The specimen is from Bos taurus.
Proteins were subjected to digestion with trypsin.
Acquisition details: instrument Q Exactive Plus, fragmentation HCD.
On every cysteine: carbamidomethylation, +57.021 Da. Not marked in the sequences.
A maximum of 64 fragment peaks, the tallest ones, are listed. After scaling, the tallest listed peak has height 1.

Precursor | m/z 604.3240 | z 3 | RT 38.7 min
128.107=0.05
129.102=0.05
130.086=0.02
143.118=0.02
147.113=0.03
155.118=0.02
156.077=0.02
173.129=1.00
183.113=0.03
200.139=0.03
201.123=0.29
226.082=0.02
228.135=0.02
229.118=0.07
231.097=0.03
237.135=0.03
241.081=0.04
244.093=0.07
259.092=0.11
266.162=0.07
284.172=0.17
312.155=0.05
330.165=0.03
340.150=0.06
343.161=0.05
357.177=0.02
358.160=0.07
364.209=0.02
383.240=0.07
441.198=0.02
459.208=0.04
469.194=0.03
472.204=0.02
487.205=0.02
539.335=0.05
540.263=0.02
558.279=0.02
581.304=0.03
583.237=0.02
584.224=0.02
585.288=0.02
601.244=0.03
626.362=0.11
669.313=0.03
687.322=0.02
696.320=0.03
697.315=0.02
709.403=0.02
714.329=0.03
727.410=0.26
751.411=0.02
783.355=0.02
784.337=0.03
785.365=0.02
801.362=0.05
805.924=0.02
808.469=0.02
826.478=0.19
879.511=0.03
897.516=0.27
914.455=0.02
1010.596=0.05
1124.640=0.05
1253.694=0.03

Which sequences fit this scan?
TVEEVENIAVTSGVVHK
How sure: very strong

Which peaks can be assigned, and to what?
147.113 [y1]; 284.172 [y2]; 383.240 [y3]; 539.335 [y5]; 626.362 [y6]; 727.410 [y7]; 364.209 [y7^2]; 826.478 [y8]; 897.516 [y9]; 1010.596 [y10]; 1124.640 [y11]; 1253.694 [y12]; 805.924 [y15^2]; 201.123 [b2]; 330.165 [b3]; 459.208 [b4]; 558.279 [b5]; 687.322 [b6]; 801.362 [b7]; 914.455 [b8]; 129.102 [y1-18]; 130.086 [y1-17]; 266.162 [y2-18]; 709.403 [y7-18]; 808.469 [y8-18]; 879.511 [y9-18]; 183.113 [b2-18]; 312.155 [b3-18]; 441.198 [b4-18]; 540.263 [b5-18]; 669.313 [b6-18]; 783.355 [b7-18]; 784.337 [b7-17]; 173.129 [a2]; 200.139 [int NI-28]; 226.082 [int EN-18]; 228.135 [int NI]; 229.118 [int VE]; 231.097 [int EE-28]; 237.135 [int VH]; 241.081 [int EE-18]; 244.093 [int EN]; 259.092 [int EE]; 340.150 [int VEE-18]; 343.161 [int VEN]; 357.177 [int ENI]; 358.160 [int VEE]; 472.204 [int EVEN]; 487.205 [int EEVE]

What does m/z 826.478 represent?
The peak at m/z 826.478 is the ion y8, which here means the last 8 residues (VTSGVVHK), charge 1+.